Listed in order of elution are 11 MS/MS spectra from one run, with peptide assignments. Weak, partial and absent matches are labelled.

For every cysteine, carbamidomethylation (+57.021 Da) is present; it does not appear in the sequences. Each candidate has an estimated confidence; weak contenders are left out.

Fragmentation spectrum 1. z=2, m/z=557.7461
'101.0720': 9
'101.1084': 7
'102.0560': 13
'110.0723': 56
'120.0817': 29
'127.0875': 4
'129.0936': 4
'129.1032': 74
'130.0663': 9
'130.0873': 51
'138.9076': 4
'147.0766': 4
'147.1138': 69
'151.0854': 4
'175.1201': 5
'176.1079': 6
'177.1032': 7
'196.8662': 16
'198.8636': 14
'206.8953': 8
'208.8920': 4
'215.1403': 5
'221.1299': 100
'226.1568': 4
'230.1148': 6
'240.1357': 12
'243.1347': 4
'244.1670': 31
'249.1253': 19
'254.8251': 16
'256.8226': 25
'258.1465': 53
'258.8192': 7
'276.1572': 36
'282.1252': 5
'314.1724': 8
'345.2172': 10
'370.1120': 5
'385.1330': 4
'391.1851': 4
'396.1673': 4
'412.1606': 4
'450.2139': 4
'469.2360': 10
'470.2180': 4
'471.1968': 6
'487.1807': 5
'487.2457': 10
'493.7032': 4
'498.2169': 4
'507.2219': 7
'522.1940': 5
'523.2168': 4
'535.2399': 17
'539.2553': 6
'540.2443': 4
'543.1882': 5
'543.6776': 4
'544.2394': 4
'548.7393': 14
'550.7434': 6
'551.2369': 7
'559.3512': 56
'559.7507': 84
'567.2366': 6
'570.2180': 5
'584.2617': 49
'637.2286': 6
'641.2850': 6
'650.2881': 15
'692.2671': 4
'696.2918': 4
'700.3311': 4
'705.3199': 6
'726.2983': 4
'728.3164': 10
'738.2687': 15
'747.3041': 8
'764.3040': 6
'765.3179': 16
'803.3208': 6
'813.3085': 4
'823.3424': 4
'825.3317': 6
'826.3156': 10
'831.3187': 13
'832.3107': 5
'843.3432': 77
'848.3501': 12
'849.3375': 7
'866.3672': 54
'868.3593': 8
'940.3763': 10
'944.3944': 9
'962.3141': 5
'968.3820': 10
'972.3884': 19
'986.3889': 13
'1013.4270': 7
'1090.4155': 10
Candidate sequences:
#1 TFTDAESGHK with a sodium ion in place of a proton (+21.982 Da); the site is not settled: 90%
Matched peaks:
imm. K	101.1084
imm. H	110.0723
imm. F	120.0817
y1-H2O	129.1032
y1-NH3	130.0873
y1	147.1138
a2	221.1299
b2	249.1253
y9-H2O 2+	498.2169
y9 2+	507.2219
parent-H2O 2+	548.7393
y6	650.2881
y7-H2O	747.3041
y7	765.3179
a8	803.3208
b8-H2O	813.3085
b8	831.3187
y8-H2O	848.3501
y8-NH3	849.3375
y8	866.3672
b9	968.3820
y9	1013.4270

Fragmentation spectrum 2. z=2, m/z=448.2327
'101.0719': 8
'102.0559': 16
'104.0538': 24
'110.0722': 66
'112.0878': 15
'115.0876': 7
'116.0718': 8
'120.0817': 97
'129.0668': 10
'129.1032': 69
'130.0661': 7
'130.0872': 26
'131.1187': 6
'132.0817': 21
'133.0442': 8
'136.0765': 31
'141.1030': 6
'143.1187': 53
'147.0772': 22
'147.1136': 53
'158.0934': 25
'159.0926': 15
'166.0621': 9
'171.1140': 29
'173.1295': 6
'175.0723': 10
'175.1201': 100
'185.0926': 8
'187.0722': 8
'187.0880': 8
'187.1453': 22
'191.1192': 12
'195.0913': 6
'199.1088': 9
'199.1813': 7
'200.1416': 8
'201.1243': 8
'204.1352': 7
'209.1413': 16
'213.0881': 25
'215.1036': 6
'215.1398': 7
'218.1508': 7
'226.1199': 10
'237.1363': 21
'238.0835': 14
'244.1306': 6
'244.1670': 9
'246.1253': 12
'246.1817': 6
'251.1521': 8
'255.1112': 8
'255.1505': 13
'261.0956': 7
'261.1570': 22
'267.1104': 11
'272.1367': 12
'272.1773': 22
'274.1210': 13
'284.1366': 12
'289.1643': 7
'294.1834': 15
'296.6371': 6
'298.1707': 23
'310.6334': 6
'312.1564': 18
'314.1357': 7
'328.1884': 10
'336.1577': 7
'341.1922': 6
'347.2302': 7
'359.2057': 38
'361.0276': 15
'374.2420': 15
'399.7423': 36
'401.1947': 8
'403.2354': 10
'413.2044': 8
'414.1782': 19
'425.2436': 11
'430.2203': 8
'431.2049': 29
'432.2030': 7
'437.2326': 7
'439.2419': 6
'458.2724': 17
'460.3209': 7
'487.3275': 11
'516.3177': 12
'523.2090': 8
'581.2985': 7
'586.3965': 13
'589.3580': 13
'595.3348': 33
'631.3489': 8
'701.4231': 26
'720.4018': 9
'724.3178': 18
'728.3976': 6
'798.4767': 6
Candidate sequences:
#1 SSMEITVK at M+1: 85%
Backbone bonds with an ion: 6 of 7 | Order taken from the database: none
Matched peaks:
imm. E	102.0559
imm. M	104.0538
y1-H2O	129.1032
y1-NH3	130.0872
a2	147.0772
y1	147.1136
b2	175.0723
y2	246.1817
y3	347.2302
y4	460.3209
y5	589.3580
y6	720.4018

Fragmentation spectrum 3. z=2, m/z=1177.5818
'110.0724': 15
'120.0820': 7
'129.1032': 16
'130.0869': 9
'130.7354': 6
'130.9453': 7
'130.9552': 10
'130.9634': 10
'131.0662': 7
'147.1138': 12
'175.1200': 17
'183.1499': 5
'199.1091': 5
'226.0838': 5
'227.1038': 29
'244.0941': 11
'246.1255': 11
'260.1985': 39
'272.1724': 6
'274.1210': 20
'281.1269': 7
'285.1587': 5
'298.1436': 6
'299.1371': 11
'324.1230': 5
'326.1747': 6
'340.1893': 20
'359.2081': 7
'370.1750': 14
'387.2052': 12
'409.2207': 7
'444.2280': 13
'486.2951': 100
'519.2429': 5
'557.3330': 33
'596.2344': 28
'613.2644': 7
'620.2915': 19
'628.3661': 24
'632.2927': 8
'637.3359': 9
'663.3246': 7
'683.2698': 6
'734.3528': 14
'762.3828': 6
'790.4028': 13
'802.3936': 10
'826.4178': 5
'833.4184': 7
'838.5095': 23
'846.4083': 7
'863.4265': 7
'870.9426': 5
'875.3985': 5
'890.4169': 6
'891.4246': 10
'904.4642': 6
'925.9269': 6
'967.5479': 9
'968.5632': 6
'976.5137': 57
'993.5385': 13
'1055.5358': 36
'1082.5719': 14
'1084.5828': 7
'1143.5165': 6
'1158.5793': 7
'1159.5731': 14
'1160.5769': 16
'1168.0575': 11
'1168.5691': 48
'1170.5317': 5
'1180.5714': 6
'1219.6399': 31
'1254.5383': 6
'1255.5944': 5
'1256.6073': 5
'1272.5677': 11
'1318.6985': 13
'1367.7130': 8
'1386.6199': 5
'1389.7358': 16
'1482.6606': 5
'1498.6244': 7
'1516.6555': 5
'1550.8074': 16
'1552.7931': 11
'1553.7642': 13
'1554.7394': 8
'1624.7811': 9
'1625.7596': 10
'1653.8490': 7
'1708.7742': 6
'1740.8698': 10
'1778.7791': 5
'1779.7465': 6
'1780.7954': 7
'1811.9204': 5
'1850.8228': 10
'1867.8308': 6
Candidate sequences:
#1 QDPSNASTYAVHDEPIAAPELK at M+1: 99%
Backbone bonds with an ion: 16 of 21 | Order taken from the database: Q1-D2, P3-N5, P15-I16, P19-E20
Matched peaks:
imm. H	110.0724
y1-H2O	129.1032
y1-NH3	130.0869
y1	147.1138
internal-EP-CO	199.1091
b2-H2O	226.0838
internal-EP	227.1038
b2	244.0941
y2	260.1985
internal-PSN-H2O	281.1269
internal-PSN	299.1371
b3-NH3	324.1230
internal-EPI	340.1893
internal-PSNA	370.1750
y4	486.2951
y5	557.3330
b6-NH3	596.2344
b6	613.2644
y6	628.3661
b7-NH3	683.2698
y8	838.5095
y16 2+	870.9426
b18-NH3 2+	925.9269
y9	967.5479
y20 2+	1055.5358
y10	1082.5719
parent-H2O 2+	1168.0575
parent-NH3 2+	1168.5691
y11	1219.6399
b12-NH3	1254.5383
y12	1318.6985
y13	1389.7358
b14-NH3	1498.6244
y14	1552.7931
y15	1653.8490
b16-NH3	1708.7742
y16	1740.8698
b17-H2O	1778.7791
b17-NH3	1779.7465
y17	1811.9204
b18-NH3	1850.8228
b18	1867.8308

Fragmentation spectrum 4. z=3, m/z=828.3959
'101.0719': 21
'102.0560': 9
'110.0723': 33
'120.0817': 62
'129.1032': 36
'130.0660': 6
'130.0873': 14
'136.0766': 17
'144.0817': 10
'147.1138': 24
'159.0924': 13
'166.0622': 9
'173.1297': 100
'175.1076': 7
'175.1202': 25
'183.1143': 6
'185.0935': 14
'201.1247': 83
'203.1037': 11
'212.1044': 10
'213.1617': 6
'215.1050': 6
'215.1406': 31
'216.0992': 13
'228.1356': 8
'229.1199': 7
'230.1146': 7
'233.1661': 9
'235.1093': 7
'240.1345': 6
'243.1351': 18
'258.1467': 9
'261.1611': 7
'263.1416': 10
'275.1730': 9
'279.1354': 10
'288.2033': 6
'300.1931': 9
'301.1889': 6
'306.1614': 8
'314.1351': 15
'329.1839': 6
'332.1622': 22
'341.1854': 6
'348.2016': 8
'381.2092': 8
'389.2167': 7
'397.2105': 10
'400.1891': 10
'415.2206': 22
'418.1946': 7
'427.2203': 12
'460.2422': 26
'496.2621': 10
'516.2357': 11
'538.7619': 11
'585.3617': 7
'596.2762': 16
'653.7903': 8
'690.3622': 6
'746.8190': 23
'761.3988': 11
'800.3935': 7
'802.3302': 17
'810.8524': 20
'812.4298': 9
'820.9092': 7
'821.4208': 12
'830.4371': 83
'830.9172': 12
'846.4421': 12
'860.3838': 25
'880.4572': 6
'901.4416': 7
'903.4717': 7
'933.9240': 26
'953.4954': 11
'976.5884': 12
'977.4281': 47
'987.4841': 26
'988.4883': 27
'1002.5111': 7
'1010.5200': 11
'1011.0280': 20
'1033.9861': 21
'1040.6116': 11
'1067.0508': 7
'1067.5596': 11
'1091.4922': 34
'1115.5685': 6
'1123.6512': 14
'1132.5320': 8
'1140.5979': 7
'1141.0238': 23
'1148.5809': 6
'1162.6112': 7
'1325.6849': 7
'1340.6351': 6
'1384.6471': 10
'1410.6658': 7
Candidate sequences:
#1 SIVDLSFVQGEDDEADRSQGSAR at M+2: 99%
Backbone bonds with an ion: 13 of 22 | Order taken from the database: S1-I2, G10-E11, E14-D16, R17-A22
Matched peaks:
imm. Q	101.0719
imm. E	102.0560
imm. F	120.0817
a2	173.1297
y1	175.1202
b2-H2O	183.1143
b2	201.1247
internal-GSA	216.0992
b3	300.1931
y7 2+	381.2092
b4-H2O	397.2105
b4	415.2206
y10 2+	538.7619
y11 2+	596.2762
y12 2+	653.7903
y14 2+	746.8190
y7	761.3988
y15-NH3 2+	802.3302
y15 2+	810.8524
y16 2+	860.3838
y17 2+	933.9240
y18 2+	977.4281
y19 2+	1033.9861
y20 2+	1091.4922
y21 2+	1141.0238

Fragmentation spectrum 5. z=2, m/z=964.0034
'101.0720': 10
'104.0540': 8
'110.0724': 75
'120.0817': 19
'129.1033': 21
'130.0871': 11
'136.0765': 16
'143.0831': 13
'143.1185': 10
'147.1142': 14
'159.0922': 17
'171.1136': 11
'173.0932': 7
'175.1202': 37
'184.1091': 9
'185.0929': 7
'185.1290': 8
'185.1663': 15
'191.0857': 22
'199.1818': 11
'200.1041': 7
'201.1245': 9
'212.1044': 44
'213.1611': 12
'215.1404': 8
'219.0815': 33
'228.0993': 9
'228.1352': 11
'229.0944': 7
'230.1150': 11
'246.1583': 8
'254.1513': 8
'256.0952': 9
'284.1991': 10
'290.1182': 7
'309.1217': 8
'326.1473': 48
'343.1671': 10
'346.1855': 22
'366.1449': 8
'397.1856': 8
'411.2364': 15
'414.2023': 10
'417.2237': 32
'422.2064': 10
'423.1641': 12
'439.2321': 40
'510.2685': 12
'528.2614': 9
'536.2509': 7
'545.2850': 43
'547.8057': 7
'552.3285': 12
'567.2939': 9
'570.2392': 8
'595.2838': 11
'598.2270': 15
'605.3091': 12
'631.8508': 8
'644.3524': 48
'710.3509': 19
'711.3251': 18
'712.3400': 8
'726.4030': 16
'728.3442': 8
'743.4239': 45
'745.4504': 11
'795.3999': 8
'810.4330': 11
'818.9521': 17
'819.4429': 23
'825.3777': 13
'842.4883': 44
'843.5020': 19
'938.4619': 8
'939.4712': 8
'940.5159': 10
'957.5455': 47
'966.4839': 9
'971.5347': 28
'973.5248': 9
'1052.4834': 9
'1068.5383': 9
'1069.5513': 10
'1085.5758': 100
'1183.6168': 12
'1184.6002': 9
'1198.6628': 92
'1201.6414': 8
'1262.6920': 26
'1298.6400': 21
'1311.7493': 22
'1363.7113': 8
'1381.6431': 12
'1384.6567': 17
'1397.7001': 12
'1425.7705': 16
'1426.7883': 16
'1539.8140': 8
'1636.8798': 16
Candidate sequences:
#1 SMAPNNLLNEVVVQAGNR at M+1: 99%
Backbone bonds with an ion: 13 of 17 | Order taken from the database: S1-M2, P4-N6, G16-N17
Matched peaks:
imm. Q	101.0720
imm. M	104.0540
y1	175.1202
internal-PN-CO	184.1091
a2	191.0857
internal-QA	200.1041
internal-PN	212.1044
b2	219.0815
internal-NL	228.1352
internal-NN	229.0944
b3	290.1182
internal-PNN	326.1473
y3	346.1855
internal-APNN	397.1856
y4	417.2237
internal-PNNL	439.2321
y5-NH3	528.2614
y5	545.2850
b6-NH3	598.2270
y6	644.3524
b7-NH3	711.3251
b7	728.3442
y7	743.4239
y15-NH3 2+	810.4330
y15 2+	818.9521
y8	842.4883
y9	971.5347
y10	1085.5758
y11	1198.6628
y12	1311.7493
b13-H2O	1363.7113
y15	1636.8798

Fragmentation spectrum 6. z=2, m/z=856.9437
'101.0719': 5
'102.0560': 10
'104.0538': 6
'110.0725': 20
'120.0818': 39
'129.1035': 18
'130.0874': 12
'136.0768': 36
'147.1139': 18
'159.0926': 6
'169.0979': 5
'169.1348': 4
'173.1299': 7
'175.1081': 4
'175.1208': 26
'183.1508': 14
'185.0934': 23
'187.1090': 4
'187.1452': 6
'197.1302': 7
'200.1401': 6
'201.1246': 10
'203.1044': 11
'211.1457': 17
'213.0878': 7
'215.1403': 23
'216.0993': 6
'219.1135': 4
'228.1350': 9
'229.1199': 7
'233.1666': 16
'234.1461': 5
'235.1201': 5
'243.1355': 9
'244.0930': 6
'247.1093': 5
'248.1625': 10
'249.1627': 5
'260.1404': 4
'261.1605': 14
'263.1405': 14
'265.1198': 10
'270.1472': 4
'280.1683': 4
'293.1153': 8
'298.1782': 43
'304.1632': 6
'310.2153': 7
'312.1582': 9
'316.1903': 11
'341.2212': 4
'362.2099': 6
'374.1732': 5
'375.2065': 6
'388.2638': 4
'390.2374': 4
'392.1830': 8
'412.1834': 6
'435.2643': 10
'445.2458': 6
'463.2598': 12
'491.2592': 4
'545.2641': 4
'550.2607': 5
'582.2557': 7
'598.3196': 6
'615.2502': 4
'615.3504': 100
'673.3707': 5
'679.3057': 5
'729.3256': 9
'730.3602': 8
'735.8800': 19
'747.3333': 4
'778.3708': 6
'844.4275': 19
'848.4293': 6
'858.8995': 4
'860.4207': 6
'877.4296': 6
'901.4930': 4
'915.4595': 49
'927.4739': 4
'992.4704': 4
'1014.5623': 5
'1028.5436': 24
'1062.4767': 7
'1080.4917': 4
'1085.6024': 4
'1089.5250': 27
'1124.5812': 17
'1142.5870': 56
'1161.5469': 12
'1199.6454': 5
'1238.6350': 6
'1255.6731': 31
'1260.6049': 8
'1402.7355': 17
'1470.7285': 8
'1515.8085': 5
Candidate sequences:
#1 ELPLVVSNEFESVTK + a sodium ion in place of a proton (+21.982 Da) (site open): 40%
Matched peaks:
a1	102.0560
imm. F	120.0818
y1-H2O	129.1035
y1-NH3	130.0874
y1	147.1139
a2	215.1403
b2	243.1355
y2	248.1625
b4-H2O	435.2643
y13 2+	735.8800
parent-NH3 2+	848.4293
y9	1062.4767
y10	1161.5469
y11	1260.6049

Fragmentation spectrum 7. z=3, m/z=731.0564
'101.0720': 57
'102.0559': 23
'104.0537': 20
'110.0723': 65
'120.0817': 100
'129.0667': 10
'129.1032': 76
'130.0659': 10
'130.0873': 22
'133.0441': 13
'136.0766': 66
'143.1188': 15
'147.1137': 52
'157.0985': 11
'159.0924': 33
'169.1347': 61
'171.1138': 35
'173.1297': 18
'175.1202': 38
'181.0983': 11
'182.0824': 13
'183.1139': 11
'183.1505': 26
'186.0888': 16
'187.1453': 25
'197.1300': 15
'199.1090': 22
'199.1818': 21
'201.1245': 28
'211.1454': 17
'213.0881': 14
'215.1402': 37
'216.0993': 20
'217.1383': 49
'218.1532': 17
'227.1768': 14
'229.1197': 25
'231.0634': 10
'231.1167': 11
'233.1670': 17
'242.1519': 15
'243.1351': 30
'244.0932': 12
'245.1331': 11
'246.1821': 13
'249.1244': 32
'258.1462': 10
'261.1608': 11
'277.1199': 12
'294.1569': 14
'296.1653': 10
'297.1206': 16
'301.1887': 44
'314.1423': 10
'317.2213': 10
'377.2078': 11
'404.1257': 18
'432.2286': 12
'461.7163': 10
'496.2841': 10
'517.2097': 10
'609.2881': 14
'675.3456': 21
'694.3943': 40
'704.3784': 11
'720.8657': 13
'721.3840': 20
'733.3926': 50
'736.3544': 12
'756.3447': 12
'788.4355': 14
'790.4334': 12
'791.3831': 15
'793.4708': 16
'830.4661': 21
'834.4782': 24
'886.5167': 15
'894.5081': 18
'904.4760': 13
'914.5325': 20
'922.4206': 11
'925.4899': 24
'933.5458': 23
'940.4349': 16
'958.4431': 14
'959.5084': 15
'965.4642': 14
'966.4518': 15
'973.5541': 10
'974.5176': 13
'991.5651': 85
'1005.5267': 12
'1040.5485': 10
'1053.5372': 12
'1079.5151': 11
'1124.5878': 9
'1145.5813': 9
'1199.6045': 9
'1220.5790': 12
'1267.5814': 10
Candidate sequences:
#1 VGHWEFTTLQPTVGTIFTR at M+1: 99%
Backbone bonds with an ion: 10 of 18 | Order taken from the database: V1-G2, W4-E5, L9-Q10, G14-T18
Matched peaks:
imm. Q	101.0720
imm. E	102.0559
imm. H	110.0723
imm. F	120.0817
a2	129.1032
b2	157.0985
imm. W	159.0924
y1	175.1202
internal-TVG	258.1462
b3	294.1569
y9 2+	496.2841
b5	609.2881
y6	694.3943
b6	756.3447
y7	793.4708
y8	894.5081
b8-H2O	940.4349
b8	958.4431
y9-H2O	973.5541
y9-NH3	974.5176
y9	991.5651
b9-H2O	1053.5372
b10	1199.6045

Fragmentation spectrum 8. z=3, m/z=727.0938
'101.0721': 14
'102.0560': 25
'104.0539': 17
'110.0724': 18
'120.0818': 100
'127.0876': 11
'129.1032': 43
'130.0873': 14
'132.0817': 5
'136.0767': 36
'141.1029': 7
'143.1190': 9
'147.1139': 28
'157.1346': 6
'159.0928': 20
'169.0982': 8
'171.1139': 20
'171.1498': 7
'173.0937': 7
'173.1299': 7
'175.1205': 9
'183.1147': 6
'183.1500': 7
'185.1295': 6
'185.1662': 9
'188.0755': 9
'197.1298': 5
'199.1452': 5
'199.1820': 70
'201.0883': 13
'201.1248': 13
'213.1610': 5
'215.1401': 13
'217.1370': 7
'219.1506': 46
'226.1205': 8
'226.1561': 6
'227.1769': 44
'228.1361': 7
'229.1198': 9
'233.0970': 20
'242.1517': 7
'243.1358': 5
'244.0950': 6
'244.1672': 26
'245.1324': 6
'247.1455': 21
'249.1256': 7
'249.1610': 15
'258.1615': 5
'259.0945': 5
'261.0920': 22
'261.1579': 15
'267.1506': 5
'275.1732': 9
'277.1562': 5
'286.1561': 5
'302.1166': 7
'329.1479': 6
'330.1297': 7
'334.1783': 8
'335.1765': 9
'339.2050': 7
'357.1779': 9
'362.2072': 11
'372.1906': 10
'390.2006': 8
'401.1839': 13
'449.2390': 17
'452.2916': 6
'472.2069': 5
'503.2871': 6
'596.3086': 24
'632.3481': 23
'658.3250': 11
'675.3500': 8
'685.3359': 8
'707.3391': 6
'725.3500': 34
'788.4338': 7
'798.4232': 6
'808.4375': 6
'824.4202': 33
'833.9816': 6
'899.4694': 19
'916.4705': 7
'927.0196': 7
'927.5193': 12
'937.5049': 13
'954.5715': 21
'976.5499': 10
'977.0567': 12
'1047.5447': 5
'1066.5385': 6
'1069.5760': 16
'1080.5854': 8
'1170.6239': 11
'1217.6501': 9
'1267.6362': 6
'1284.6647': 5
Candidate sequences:
#1 IIVWDLNELKPIQLIENK at M+1: 90%
Backbone bonds with an ion: 8 of 17 | Order taken from the database: D5-K10, P11-L14
Matched peaks:
imm. Q	101.0721
imm. E	102.0560
y1-H2O	129.1032
y1-NH3	130.0873
y1	147.1139
imm. W	159.0928
a2	199.1820
b2	227.1769
y2	261.1579
y3-H2O	372.1906
y3	390.2006
y4	503.2871
y14 2+	833.9816
y15 2+	927.0196
y15 2+ iso1	927.5193
y8	954.5715
y16 2+	976.5499
y16 2+ iso1	977.0567

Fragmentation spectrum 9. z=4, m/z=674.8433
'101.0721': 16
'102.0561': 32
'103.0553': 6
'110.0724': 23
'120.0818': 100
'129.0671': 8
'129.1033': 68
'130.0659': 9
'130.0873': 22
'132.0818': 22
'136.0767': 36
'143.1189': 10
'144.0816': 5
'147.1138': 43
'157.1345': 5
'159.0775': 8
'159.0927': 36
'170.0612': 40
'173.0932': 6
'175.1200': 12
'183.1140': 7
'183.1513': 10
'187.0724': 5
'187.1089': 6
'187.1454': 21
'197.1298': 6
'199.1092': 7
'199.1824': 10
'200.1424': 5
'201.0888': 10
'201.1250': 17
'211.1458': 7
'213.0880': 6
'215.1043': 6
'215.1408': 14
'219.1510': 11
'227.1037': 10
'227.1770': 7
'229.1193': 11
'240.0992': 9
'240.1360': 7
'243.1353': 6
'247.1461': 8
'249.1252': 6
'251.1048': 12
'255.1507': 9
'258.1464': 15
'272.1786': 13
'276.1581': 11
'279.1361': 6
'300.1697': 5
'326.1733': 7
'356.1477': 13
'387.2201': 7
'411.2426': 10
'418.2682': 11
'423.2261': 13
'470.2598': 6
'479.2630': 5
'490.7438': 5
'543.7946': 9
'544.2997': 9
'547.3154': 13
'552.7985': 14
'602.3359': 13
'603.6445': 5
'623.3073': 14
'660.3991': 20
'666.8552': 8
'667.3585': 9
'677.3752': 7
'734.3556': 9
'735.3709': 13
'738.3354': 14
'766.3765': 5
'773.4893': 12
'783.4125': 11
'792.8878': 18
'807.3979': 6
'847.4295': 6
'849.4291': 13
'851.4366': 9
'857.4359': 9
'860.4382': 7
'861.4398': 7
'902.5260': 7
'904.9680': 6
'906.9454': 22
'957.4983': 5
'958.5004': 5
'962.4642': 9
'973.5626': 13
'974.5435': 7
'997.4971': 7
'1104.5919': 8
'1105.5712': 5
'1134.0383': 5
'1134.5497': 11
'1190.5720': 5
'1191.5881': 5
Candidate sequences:
#1 WLKPEEVDLDTFRDVIDAEFEK at M+2: 99%
Backbone bonds with an ion: 12 of 21 | Order taken from the database: W1-L2, P4-E6, T11-I16, A18-E19
Matched peaks:
imm. E	102.0561
imm. F	120.0818
y1-H2O	129.1033
y2-NH3 2+	130.0659
y1-NH3	130.0873
y1	147.1138
imm. W	159.0927
y2-H2O	258.1464
a2	272.1786
y2	276.1581
b2	300.1697
internal-PEE	356.1477
b3-NH3	411.2426
y3	423.2261
b8-NH3 2+	490.7438
y5	623.3073
y12 2+	735.3709
y6	738.3354
b6-NH3	766.3765
b6	783.4125
y13 2+	792.8878
y14 2+	849.4291
y15 2+	906.9454
b8	997.4971
y19 2+	1134.0383
y19 2+ iso1	1134.5497

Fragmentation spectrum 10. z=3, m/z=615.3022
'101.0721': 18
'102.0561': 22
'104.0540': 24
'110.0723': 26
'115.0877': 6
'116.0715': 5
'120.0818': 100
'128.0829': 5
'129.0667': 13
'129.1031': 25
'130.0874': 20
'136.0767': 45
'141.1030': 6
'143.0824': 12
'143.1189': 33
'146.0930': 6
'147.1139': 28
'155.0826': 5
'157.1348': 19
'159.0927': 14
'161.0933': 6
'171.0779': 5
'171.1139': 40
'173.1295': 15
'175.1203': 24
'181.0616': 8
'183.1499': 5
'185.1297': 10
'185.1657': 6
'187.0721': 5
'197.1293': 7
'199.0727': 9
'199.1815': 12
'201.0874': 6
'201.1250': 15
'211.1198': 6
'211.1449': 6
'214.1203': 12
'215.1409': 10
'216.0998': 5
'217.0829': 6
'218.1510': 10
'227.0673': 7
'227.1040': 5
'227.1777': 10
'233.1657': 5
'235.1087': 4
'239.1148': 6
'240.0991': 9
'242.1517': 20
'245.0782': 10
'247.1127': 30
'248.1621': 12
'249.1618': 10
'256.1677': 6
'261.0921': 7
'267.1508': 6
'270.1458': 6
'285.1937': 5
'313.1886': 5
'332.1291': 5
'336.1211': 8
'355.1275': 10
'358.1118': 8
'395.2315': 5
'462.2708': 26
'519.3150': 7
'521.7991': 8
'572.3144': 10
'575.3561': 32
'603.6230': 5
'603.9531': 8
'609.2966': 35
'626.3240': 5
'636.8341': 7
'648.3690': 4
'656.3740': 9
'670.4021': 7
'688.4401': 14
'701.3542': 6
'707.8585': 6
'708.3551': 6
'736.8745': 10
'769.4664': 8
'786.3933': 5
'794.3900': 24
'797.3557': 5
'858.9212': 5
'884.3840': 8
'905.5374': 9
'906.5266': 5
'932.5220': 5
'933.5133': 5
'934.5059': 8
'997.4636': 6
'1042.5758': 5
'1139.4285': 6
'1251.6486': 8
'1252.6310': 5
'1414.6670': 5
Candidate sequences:
#1 QQDAEEAFSQILSSLR plus a sodium ion in place of a proton (+21.982 Da), site not determined: 90%
Matched peaks:
a1	101.0721
imm. E	102.0561
imm. F	120.0818
y1	175.1203
b2-H2O	239.1148
b2-NH3	240.0991
b3-NH3	355.1275
y4	462.2708
y5	575.3561
parent-H2O 3+	609.2966
y11 2+	636.8341
y6	688.4401
y12 2+	701.3542
y13 2+	736.8745
y14 2+	794.3900
b10-NH3	1139.4285

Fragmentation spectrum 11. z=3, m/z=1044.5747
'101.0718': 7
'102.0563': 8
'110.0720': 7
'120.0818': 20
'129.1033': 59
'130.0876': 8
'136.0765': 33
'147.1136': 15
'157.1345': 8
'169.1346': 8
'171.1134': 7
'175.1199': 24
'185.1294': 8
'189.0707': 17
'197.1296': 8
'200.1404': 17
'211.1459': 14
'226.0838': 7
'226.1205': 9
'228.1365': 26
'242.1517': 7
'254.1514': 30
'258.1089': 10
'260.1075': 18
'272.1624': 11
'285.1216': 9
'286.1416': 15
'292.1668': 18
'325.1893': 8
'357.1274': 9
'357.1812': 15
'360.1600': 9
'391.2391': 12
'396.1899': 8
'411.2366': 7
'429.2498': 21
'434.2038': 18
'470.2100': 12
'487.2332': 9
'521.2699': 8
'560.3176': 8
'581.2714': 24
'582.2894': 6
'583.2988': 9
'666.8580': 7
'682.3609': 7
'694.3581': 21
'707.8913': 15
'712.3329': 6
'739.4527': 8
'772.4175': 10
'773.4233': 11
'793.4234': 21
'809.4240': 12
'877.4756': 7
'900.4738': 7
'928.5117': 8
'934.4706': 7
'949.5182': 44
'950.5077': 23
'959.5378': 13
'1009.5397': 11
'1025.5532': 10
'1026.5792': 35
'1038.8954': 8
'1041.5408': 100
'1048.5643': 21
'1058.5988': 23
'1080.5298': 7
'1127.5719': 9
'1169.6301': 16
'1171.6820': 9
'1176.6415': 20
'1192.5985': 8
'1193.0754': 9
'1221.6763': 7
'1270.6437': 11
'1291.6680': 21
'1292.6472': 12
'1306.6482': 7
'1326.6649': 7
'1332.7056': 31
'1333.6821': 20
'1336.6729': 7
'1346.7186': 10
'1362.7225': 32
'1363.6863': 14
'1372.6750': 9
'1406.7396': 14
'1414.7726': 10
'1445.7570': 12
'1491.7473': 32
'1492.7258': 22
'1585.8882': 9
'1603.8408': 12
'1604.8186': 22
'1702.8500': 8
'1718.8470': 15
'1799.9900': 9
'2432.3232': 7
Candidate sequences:
#1 LRDQLIGYVINELGTIYKPVQGEENLR at M+1: 90%
Backbone bonds with an ion: 11 of 26 | Order taken from the database: L1-I6, G7-Y8, N11-E12, G14-T15, P19-L26
Matched peaks:
imm. Q	101.0718
imm. E	102.0563
imm. Y	136.0765
y1	175.1199
internal-LGT-H2O	254.1514
internal-LGT	272.1624
internal-PVQ	325.1893
internal-DQL	357.1812
y9 2+	521.2699
y11 2+	666.8580
b12 2+	707.8913
b6	739.4527
y14-H2O 2+	793.4234
b8	959.5378
y9	1041.5408
b9	1058.5988
y10	1169.6301
b10	1171.6820
y11	1332.7056
b12	1414.7726
y12	1445.7570
y14	1603.8408

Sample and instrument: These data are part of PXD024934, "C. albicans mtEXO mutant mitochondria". Sample species: Candida albicans. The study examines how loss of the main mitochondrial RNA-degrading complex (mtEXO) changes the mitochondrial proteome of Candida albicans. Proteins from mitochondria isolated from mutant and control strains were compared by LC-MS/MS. Isolated mitochondria; filter-aided sample preparation with trypsin digestion on 30 kDa spin filters; LC-MS/MS on an LTQ Orbitrap Elite. The sample: material: isolated mitochondria; extract: FASP trypsin digest. Proteolysis was carried out with trypsin. Spectra were acquired by HCD fragmentation; the instrument was LTQ Orbitrap Elite.